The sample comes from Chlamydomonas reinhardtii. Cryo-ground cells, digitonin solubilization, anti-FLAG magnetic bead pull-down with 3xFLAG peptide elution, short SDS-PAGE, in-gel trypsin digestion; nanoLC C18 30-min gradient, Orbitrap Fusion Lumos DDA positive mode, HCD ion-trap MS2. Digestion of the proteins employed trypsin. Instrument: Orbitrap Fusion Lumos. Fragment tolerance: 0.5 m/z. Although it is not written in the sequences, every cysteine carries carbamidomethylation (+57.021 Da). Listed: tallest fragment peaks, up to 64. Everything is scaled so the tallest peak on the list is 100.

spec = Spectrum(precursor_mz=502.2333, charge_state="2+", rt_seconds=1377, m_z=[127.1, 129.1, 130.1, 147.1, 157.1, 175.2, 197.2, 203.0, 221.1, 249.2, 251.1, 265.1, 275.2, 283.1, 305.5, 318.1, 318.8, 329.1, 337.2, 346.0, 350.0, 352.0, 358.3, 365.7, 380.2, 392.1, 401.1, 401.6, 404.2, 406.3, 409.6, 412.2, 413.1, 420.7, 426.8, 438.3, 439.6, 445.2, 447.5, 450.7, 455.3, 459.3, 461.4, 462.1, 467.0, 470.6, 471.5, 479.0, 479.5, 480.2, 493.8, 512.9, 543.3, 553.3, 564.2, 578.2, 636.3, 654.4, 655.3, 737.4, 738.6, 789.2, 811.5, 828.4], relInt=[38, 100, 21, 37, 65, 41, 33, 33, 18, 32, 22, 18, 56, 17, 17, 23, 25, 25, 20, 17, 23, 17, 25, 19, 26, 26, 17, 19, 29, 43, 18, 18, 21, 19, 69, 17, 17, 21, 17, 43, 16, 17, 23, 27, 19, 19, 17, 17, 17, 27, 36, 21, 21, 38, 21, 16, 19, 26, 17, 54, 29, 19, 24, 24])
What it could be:
- SDM(ox)TFMKK: firm, 99%
PTMs: oxidation on M3
Chemical formula: C42H70N10O14S2
Theoretical neutral mass: 1002.4514 Da
Error: +0.6 ppm
Explained intensity: 23%
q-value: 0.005
Protein: FAS1 domain-containing protein (CHLRE_09g394200v5, A0A2K3DDA0)
Residues: 36-43
Annotation: y1 147.1; y2 275.2; y3 406.3; y4 553.3; y5 654.4; b2 203.0; b3 350.0; y1-18 129.1; a2 175.2